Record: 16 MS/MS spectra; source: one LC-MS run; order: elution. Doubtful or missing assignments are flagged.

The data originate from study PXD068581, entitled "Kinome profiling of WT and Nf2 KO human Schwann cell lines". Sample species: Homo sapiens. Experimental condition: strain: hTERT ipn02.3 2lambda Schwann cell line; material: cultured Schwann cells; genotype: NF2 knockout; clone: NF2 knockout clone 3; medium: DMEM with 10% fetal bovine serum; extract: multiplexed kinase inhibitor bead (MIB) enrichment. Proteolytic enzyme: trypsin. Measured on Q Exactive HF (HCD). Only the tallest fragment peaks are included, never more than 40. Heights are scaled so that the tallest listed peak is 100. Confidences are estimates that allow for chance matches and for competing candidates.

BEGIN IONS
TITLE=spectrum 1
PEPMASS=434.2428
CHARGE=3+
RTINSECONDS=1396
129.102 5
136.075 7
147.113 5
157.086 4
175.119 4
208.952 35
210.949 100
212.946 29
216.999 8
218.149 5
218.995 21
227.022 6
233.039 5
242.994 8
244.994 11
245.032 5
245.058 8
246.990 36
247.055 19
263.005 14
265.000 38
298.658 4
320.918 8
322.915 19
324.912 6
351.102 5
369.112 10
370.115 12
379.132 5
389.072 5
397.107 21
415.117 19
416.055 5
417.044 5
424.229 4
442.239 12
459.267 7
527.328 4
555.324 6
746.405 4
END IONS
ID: RPSTIAEQTVAK
Confidence: strong
Modifications: none
Protein's organism: Homo sapiens
Measured neutral mass: 1299.707 Da
Residues whose order the peaks leave open: R1-T4, A6-V10
Explained peaks: 147.11 [y1] | 218.15 [y2] | 746.41 [y7] | 442.24 [b4] | 555.32 [b5] | 129.10 [y1-H2O] | 424.23 [b4-H2O] | 527.33 [a5]

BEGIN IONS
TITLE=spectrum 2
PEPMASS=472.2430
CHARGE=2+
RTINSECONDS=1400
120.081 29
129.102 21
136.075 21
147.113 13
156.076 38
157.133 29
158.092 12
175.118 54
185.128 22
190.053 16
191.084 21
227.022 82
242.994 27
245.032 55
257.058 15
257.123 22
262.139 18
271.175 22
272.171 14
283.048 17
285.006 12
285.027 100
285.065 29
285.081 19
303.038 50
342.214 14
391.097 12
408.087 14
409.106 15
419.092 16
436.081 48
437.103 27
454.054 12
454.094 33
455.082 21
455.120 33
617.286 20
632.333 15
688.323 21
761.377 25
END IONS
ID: AALASEEPR
Confidence: strong
Modifications: none
Protein's organism: Homo sapiens
Measured neutral mass: 942.471 Da
Residues whose order the peaks leave open: A1-L3, S5-E7
Explained peaks: 175.12 [y1] | 272.17 [y2] | 617.29 [y5] | 688.32 [y6] | 158.09 [y1-NH3] | 257.12 [y4-NH3++]

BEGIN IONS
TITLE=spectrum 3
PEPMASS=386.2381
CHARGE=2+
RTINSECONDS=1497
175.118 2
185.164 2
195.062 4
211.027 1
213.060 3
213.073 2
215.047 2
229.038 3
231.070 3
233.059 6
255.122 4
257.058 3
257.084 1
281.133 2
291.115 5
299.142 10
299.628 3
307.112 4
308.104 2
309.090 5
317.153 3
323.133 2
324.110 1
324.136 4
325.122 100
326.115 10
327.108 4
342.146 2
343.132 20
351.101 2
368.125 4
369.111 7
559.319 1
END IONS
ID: IVNLQGK
Confidence: weak
Measured neutral mass: 770.462 Da
Explained peaks: 559.32 [y5] | 185.16 [a2]

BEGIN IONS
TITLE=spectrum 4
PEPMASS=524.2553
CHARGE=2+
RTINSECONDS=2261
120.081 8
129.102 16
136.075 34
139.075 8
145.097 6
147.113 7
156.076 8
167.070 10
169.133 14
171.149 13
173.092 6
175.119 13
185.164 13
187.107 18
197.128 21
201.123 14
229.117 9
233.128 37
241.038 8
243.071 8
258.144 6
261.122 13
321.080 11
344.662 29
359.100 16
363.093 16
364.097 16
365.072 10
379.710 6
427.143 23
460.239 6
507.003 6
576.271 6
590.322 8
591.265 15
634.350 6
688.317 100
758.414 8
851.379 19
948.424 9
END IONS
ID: VPYPGMNNR
Confidence: very strong
Modifications: none
Protein's organism: Homo sapiens
Measured neutral mass: 1046.496 Da
Residues whose order the peaks leave open: G5-N8
Explained peaks: 175.12 [y1] | 591.27 [y5] | 688.32 [y6] | 344.66 [y6++] | 851.38 [y7] | 948.42 [y8] | 197.13 [b2] | 169.13 [a2] | 233.13 [int PY-CO] | 261.12 [int PY] | 136.08 [imm. Y]

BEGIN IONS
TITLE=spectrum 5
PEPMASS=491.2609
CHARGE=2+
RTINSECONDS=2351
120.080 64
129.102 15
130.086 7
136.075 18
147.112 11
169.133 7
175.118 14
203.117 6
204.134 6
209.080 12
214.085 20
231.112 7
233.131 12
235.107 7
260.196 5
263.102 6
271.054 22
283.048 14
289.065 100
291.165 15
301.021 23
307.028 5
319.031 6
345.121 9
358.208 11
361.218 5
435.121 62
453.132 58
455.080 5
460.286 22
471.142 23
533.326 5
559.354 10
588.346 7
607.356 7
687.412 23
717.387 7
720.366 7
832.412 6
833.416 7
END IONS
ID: FM[Oxidation]QVVVSR
Confidence: very strong
Modifications: oxidation on M2
Protein's organism: Homo sapiens
Measured neutral mass: 980.507 Da
Residues whose order the peaks leave open: F1-M2
Explained peaks: 175.12 [y1] | 361.22 [y3] | 460.29 [y4] | 559.35 [y5] | 687.41 [y6] | 720.37 [b6] | 231.11 [b2-CH4SO] | 120.08 [imm. F]

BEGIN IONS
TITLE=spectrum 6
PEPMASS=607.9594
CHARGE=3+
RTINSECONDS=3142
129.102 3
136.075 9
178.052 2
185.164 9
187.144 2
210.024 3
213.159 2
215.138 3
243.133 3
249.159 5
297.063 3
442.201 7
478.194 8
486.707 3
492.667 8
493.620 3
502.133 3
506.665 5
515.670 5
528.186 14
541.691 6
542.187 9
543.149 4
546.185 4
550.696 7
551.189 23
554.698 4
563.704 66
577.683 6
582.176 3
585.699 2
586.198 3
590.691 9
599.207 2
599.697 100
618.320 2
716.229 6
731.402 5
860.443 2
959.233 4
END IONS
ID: LYTLEEHLSNEM[Oxidation]QAK
Confidence: weak
Measured neutral mass: 1820.856 Da
Explained peaks: 129.10 [y1-H2O] | 249.16 [a2] | 136.08 [imm. Y]

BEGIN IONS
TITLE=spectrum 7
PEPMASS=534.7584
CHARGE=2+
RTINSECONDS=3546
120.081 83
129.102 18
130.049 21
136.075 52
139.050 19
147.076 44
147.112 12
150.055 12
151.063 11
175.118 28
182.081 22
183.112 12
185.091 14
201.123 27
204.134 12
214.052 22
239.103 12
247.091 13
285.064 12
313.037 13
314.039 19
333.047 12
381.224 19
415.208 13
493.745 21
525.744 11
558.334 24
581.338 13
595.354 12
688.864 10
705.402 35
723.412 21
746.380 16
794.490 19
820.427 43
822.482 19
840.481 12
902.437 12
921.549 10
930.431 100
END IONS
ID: TM[Oxidation]DFGLNVR
Confidence: very strong
Modifications: oxidation on M2
Protein's organism: Homo sapiens
Measured neutral mass: 1067.502 Da
Residues whose order the peaks leave open: T1-M2, G5-V8
Explained peaks: 175.12 [y1] | 558.33 [y5] | 705.40 [y6] | 820.43 [y7] | 185.09 [b2-CH4SO] | 120.08 [imm. F]

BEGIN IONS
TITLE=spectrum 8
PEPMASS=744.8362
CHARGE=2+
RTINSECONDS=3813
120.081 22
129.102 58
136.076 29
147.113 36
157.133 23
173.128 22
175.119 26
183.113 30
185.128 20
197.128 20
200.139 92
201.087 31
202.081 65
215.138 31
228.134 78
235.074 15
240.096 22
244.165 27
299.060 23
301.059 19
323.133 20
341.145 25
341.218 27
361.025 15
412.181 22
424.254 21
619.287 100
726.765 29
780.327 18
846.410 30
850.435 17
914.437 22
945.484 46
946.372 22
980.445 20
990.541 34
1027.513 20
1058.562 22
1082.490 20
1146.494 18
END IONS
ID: SNMEIDM[Oxidation]TYQLK
Confidence: strong
Modifications: oxidation on M7
Protein's organism: Homo sapiens
Measured neutral mass: 1487.658 Da
Residues whose order the peaks leave open: S1-N2, M3-E4, D6-L11
Explained peaks: 147.11 [y1] | 914.44 [y7] | 1027.51 [y8] | 202.08 [b2] | 129.10 [y1-H2O] | 850.44 [y7-CH4SO] | 136.08 [imm. Y]

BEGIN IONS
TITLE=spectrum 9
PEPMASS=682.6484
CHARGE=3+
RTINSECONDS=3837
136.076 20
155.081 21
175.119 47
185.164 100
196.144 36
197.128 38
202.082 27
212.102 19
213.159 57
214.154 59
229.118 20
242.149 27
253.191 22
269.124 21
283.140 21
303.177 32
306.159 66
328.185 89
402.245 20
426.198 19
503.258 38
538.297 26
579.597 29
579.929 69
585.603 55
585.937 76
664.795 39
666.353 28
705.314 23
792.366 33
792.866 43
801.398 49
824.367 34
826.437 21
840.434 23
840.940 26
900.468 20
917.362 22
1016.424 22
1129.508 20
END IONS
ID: VLDAPGGGSVLVM[Oxidation]EHM[Oxidation]DMR
Confidence: strong
Modifications: oxidation on M13 and oxidation on M16
Protein's organism: Homo sapiens
Measured neutral mass: 2044.923 Da
Residues whose order the peaks leave open: V1-L2, P5-D17
Explained peaks: 175.12 [y1] | 306.16 [y2] | 824.37 [y15++] | 213.16 [b2] | 328.19 [b3] | 917.36 [y7-CH4SO] | 1016.42 [y8-CH4SO] | 1129.51 [y9-CH4SO] | 792.37 [y15-CH4SO++] | 185.16 [a2] | 202.08 [int GGS] | 212.10 [int PGG] | 269.12 [int PGGG] | 283.14 [int APGG] | 792.87 [y15-CH4SO++ isotope]

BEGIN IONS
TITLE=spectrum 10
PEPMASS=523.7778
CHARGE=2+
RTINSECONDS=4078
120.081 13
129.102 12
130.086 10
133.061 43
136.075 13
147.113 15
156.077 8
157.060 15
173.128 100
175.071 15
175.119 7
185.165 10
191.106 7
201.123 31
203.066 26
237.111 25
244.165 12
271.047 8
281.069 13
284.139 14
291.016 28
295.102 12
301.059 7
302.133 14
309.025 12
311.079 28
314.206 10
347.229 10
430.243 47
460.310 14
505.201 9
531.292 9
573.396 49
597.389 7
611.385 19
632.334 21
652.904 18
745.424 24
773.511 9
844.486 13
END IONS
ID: SDVLTTPWK
Confidence: very strong
Modifications: none
Protein's organism: Homo sapiens
Measured neutral mass: 1045.541 Da
Residues whose order the peaks leave open: S1-D2, P7-W8
Explained peaks: 147.11 [y1] | 430.24 [y3] | 531.29 [y4] | 632.33 [y5] | 745.42 [y6] | 844.49 [y7] | 203.07 [b2] | 302.13 [b3] | 129.10 [y1-H2O] | 130.09 [y1-NH3] | 175.07 [a2] | 314.21 [int VLT]

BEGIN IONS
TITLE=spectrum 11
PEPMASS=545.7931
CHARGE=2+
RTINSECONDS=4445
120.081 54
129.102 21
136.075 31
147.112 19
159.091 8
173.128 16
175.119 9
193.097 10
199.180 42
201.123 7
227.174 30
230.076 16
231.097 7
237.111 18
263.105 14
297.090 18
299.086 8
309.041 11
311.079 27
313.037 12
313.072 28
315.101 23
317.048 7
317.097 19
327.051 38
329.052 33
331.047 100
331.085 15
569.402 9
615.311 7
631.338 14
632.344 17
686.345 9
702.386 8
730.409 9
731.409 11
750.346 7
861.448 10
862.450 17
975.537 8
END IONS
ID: EELQMSLLK
Confidence: weak
Measured neutral mass: 1089.572 Da
Explained peaks: 147.11 [y1] | 129.10 [y1-H2O] | 702.39 [y6-NH3] | 231.10 [a2]

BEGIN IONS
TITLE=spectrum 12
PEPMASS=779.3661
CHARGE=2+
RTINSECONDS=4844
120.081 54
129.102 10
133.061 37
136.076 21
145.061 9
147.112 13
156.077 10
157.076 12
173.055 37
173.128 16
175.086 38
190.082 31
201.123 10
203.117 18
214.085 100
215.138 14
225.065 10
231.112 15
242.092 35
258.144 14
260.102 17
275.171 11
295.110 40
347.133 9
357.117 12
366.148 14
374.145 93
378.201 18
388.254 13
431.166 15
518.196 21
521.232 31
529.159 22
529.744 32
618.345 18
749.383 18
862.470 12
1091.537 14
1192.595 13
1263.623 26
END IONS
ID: FM[Oxidation]ATNDLMTELQK
Confidence: very strong
Modifications: oxidation on M2
Protein's organism: Homo sapiens
Measured neutral mass: 1556.718 Da
Residues whose order the peaks leave open: F1-M2, N5-D6, T9-E10
Explained peaks: 147.11 [y1] | 275.17 [y2] | 388.25 [y3] | 618.35 [y5] | 749.38 [y6] | 862.47 [y7] | 1091.54 [y9] | 1192.60 [y10] | 1263.62 [y11] | 295.11 [b2] | 366.15 [b3] | 129.10 [y1-H2O] | 258.14 [y2-NH3] | 231.11 [b2-CH4SO] | 120.08 [imm. F]

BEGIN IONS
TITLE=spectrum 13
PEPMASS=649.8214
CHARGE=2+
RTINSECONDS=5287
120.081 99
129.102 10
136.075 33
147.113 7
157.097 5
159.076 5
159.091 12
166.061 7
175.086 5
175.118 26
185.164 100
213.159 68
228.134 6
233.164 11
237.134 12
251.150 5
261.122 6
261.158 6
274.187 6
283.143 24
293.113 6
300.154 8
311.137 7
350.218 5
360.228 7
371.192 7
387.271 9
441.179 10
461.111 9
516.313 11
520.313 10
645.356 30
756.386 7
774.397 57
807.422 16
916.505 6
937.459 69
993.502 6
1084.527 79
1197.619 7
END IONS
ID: SAFWSEAPYLK
Confidence: very strong
Modifications: none
Protein's organism: Homo sapiens
Measured neutral mass: 1297.628 Da
Residues whose order the peaks leave open: S1-A2, S5-A7, P8-L10
Explained peaks: 147.11 [y1] | 520.31 [y4] | 807.42 [y7] | 993.50 [y8] | 159.08 [b2] | 129.10 [y1-H2O] | 120.08 [imm. F] | 136.08 [imm. Y] | 159.09 [imm. W]
Likely also present: VLFYEEELVR, charge 2, m/z 648.84; its peaks: 175.12 [y1] | 213.16 [b2] | 274.19 [y2] | 360.23 [b3] | 387.27 [y3] | 516.31 [y4] | 645.36 [y5] | 774.40 [y6] | 937.46 [y7] | 1084.53 [y8] | 1197.62 [y9]

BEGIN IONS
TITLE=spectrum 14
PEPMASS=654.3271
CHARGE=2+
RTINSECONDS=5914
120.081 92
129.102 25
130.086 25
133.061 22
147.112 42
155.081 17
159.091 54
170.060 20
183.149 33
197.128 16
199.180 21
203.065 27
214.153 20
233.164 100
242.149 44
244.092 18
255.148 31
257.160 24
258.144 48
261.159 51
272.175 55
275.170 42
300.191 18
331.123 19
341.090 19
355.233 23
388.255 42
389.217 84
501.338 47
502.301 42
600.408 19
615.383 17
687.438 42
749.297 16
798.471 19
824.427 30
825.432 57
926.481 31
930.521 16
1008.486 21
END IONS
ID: WIDDEEFLIK
Confidence: weak
Measured neutral mass: 1306.640 Da
Explained peaks: 147.11 [y1] | 1008.49 [y8] | 129.10 [y1-H2O] | 130.09 [y1-NH3] | 272.18 [a2] | 120.08 [imm. F] | 159.09 [imm. W]
Likely also present: FIQLLSDQSDQSVLIQK, charge 3, m/z 654.69; its peaks: 261.16 [b2] | 275.17 [y2] | 388.26 [y3] | 389.22 [b3] | 501.34 [y4] | 502.30 [b4] | 600.41 [y5] | 615.38 [b5] | 687.44 [y6] | 930.52 [y8]

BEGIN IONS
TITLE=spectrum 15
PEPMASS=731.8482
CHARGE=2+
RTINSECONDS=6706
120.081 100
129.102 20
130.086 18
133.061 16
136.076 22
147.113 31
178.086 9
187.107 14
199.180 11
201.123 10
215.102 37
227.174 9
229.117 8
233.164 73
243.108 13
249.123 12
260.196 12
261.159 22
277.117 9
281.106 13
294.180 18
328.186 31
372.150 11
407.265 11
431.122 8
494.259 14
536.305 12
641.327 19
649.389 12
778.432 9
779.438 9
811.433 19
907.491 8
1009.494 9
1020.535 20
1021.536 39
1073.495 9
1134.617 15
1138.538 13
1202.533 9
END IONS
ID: LFEDM[Oxidation]GLFEAFK
Confidence: very strong
Modifications: oxidation on M5
Protein's organism: Homo sapiens
Measured neutral mass: 1461.682 Da
Residues whose order the peaks leave open: L1-F2, D4-M5, G6-L7, E9-A10
Explained peaks: 147.11 [y1] | 294.18 [y2] | 494.26 [y4] | 641.33 [y5] | 811.43 [y7] | 1073.50 [y9] | 1202.53 [y10] | 261.16 [b2] | 129.10 [y1-H2O] | 130.09 [y1-NH3] | 1009.49 [y9-CH4SO] | 1138.54 [y10-CH4SO] | 233.16 [a2] | 249.12 [int FE-CO] | 277.12 [int FE] | 120.08 [imm. F]
Likely also present: VDLLNQEIEFLK, charge 2, m/z 730.90; its peaks: 215.10 [b2] | 260.20 [y2] | 328.19 [b3] | 407.27 [y3] | 536.31 [y4] | 649.39 [y5] | 778.43 [y6] | 1020.54 [y8]

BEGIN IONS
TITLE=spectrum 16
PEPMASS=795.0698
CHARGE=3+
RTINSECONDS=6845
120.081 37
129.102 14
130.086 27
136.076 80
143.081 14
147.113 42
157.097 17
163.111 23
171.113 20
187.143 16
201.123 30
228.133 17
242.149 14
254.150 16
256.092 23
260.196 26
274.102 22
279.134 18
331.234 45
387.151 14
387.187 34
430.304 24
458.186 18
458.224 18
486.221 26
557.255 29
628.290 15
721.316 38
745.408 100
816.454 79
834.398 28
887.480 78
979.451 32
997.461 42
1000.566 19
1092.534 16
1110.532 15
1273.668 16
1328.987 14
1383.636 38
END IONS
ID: IGSGSFGDIYLGTDIAAGEEVAIK
Confidence: very strong
Modifications: none
Protein's organism: Homo sapiens
Measured neutral mass: 2382.188 Da
Residues whose order the peaks leave open: I1-G2, S3-D8, G12-D14, G18-E20
Explained peaks: 147.11 [y1] | 260.20 [y2] | 331.23 [y3] | 430.30 [y4] | 745.41 [y7] | 816.45 [y8] | 887.48 [y9] | 1000.57 [y10] | 1273.67 [y13] | 171.11 [b2] | 721.32 [b8] | 834.40 [b9] | 997.46 [b10] | 1110.53 [b11] | 1383.64 [b14] | 129.10 [y1-H2O] | 130.09 [y1-NH3] | 979.45 [b10-H2O] | 1092.53 [b11-H2O] | 143.08 [int AA] | 256.09 [int GTD-H2O] | 274.10 [int GTD] | 387.15 [int AGEE] | 387.19 [int LGTD] | 120.08 [imm. F] | 136.08 [imm. Y]